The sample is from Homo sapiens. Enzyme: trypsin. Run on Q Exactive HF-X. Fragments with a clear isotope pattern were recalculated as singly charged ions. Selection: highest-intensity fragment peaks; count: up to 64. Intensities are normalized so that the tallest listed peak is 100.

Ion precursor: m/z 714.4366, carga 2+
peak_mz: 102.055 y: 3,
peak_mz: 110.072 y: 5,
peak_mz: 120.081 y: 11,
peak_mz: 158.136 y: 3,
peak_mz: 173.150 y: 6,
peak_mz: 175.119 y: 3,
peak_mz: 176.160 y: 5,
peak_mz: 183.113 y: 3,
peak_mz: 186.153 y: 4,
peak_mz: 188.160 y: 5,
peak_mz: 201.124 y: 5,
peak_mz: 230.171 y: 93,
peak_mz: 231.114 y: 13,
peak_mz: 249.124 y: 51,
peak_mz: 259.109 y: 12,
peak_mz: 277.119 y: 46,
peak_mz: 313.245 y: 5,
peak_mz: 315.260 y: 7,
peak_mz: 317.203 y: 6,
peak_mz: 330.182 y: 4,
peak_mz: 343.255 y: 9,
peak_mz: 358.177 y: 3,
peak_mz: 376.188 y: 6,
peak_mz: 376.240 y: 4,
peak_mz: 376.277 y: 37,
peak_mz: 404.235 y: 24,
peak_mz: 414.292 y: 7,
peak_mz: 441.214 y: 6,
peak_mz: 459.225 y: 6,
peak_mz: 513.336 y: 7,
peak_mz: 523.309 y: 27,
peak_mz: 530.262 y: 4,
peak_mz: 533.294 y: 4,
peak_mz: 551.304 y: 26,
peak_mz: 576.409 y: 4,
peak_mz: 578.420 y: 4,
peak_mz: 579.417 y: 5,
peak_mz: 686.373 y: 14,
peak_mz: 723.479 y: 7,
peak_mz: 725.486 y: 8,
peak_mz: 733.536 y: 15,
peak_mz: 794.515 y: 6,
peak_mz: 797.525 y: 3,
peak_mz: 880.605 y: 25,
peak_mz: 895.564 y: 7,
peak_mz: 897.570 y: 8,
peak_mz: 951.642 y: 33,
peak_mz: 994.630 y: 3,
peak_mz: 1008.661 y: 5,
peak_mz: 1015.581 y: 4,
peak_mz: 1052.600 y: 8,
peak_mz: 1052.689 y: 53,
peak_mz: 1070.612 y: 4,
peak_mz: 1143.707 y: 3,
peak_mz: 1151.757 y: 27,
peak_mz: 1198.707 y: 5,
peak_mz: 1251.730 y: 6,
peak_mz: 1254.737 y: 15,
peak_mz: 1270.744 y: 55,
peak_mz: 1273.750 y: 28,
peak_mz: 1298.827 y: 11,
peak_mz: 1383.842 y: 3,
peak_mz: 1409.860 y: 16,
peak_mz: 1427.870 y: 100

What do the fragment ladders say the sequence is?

With m/z 714.4366 and charge 2+, the precursor has a neutral mass of 1426.859 Da.

Starting from water plus a proton (19.018), the y series reads from the C-terminus:
y1 376.277: +357.259 = K(+229.16)
y2 733.536: +357.259 = K(+229.16)
y3 880.605: +147.069 = F
y4 951.642: +71.037 = A
y5 1052.689: +101.047 = T
y6 1151.757: +99.068 = V
y7 1298.827: +147.070 = F
From the final y ion to the full peptide (MH+): 129.04 = E

b ladder, starting at 1.007 for a proton, read from the N-terminus:
b2 277.119: +276.112 = possibly E + F
b3 376.188: +99.069 = V
b(n) 1052.600: +676.412 = a gap of unknown composition
Beyond the last b ion, up to the whole peptide (MH+, less water): 357.26 = K(+229.16)

The match is EFVTAFK[+229.1629]K[+229.1629] (calculated mass 1426.859 Da).

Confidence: 99%
Assigned peaks:
- y1, 376.277
- y2, 733.536
- y3, 880.605
- y4, 951.642
- y5, 1052.689
- y6, 1151.757
- y7, 1298.827
- b2, 277.119
- b3, 376.188
- b7, 1052.600
- b2-18, 259.109
- b3-18, 358.177
- b4-18, 459.225
- b5-18, 530.262
- a1, 102.055
- a2, 249.124
- parent, 1427.870
- imm(F), 120.081
- intact tag, 230.171